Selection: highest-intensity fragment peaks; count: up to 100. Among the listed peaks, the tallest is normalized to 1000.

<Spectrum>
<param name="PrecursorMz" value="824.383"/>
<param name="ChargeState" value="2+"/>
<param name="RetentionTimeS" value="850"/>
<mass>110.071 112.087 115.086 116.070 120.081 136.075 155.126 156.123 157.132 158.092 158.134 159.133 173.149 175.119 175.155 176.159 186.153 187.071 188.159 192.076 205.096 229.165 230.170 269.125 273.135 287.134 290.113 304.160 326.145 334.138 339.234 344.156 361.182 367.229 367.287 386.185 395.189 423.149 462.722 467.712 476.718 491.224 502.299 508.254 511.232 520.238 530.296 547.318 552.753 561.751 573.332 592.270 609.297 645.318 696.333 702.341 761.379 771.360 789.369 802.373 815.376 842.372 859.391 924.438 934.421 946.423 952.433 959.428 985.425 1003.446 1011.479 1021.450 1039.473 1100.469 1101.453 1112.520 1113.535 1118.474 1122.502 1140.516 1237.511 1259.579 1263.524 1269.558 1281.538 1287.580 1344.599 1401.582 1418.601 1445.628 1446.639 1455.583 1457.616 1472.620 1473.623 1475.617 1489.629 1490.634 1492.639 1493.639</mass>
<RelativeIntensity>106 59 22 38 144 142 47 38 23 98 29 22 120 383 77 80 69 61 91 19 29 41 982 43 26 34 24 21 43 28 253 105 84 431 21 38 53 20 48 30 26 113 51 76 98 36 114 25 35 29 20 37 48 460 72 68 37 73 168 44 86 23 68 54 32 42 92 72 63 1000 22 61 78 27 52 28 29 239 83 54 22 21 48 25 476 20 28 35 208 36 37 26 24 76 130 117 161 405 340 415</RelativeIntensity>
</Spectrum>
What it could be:
#1 [+229.1629]-HYDGSYSTFGER: almost certain
PTMs: a TMT 6/10/11-plex tag on the N-terminus; Molecular formula: C70[13C]4H103N18[15N]O24; Calculated monoisotopic mass: 1646.7528 Da; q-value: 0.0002; Protein match: Alpha-2-macroglobulin (A2M, P01023); Taxon: Homo sapiens
Peak identities: 110.071 [imm(H)], 112.087 [imm(R-NH3)], 120.081 [imm(F)], 136.075 [imm(Y)], 158.092 [y1-NH3], 175.119 [y1], 187.071 [int GE], 205.096 [int FG], 230.170 [cleaved tag], 287.134 [y2-NH3], 304.160 [y2], 334.138 [int FGE], 339.234 [a1], 344.156 [y3-NH3], 361.182 [y3], 367.229 [b1], 423.149 [int YDGS], 467.712 [b6-H2O 2+], 476.718 [b6 2+], 491.224 [y4-NH3], 502.299 [a2], 508.254 [y4], 511.232 [b7-H2O 2+], 520.238 [b7 2+], 530.296 [b2], 561.751 [b8-H2O 2+], 592.270 [y5-NH3], 609.297 [y5], 645.318 [b3], 696.333 [y6], 702.341 [b4], 761.379 [a5], 771.360 [b5-H2O], 789.369 [b5], 815.376 [prec-H2O 2+], 842.372 [y7-NH3], 859.391 [y7], 924.438 [a6], 934.421 [b6-H2O], 946.423 [y8], 952.433 [b6], 985.425 [y9-H2O], 1003.446 [y9], 1021.450 [b7-H2O], 1039.473 [b7], 1100.469 [y10-H2O], 1101.453 [y10-NH3], 1112.520 [a8], 1118.474 [y10], 1122.502 [b8-H2O], 1140.516 [b8], 1259.579 [a9], 1263.524 [y11-H2O], 1269.558 [b9-H2O], 1281.538 [y11], 1287.580 [b9], 1344.599 [b10]

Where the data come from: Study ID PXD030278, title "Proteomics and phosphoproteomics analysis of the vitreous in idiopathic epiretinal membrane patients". The sample under study is from Homo sapiens. Experimental condition: material: vitreous humor. Digestion of the proteins employed trypsin. How were the spectra acquired? On Orbitrap Exploris 480, using HCD.